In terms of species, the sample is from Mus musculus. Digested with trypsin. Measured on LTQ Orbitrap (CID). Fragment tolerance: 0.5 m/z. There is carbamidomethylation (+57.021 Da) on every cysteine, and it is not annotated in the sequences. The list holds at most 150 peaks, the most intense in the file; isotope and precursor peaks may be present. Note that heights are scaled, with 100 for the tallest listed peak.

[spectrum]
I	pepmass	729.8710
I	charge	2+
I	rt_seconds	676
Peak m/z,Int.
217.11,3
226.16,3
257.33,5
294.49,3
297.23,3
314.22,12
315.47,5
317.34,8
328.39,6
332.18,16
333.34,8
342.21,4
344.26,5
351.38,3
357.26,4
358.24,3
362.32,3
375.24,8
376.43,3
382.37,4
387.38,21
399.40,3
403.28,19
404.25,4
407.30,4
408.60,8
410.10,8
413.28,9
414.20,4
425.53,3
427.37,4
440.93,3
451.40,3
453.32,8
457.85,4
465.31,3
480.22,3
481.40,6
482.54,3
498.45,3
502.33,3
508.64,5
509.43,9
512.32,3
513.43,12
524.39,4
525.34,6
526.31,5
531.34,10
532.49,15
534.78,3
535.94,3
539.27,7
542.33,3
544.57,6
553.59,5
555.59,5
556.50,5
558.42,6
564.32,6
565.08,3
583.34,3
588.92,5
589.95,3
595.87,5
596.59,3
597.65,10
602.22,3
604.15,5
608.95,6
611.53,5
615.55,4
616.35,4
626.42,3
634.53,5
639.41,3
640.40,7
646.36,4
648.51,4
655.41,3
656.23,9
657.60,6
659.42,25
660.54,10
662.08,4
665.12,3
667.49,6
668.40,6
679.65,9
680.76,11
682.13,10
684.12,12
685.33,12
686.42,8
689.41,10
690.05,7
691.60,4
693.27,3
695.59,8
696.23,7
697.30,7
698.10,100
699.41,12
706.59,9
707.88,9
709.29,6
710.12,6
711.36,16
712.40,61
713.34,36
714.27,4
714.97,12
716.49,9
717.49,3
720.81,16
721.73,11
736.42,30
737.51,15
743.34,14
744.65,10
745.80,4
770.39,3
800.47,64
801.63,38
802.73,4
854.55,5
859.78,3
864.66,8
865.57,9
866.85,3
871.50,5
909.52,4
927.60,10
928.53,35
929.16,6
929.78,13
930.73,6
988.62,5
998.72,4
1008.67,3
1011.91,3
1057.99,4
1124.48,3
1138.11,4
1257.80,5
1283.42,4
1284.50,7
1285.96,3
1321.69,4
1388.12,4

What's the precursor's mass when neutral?
Neutral mass: 1457.727 Da; formula: (m/z − 1.00728) × 2.

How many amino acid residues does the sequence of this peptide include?
Its length is 13 residues.

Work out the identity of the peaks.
[(532.49, "y(4)+"), (646.36, "y(5)+"), (743.34, "y(6)+"), (800.47, "y(7)+"), (928.53, "y(8)+"), (217.11, "b(2)+"), (332.18, "b(3)+"), (403.28, "b(4)+"), (531.34, "b(5)+"), (659.42, "b(6)+"), (716.49, "b(7)+"), (927.60, "b(9)+"), (314.22, "b(3)-H2O+"), (699.41, "b(7)-NH3+"), (909.52, "b(9)-H2O+"), (375.24, "a(4)+"), (720.81, "p-H2O++"), (404.25, "b(4)+ isotope"), (660.54, "b(6)+ isotope"), (717.49, "b(7)+ isotope"), (801.63, "y(7)+ isotope")]

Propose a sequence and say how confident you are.
SEDAKKGPNPLM(ox)R, 0.99

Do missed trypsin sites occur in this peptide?
2 altogether: after K5 and K6.

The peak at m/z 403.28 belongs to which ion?
m/z 403.28 = b(4)+; the first 4 residues (SEDA), charge 1+.

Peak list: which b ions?
b2, b3, b4, b5, b6, b7 and b9.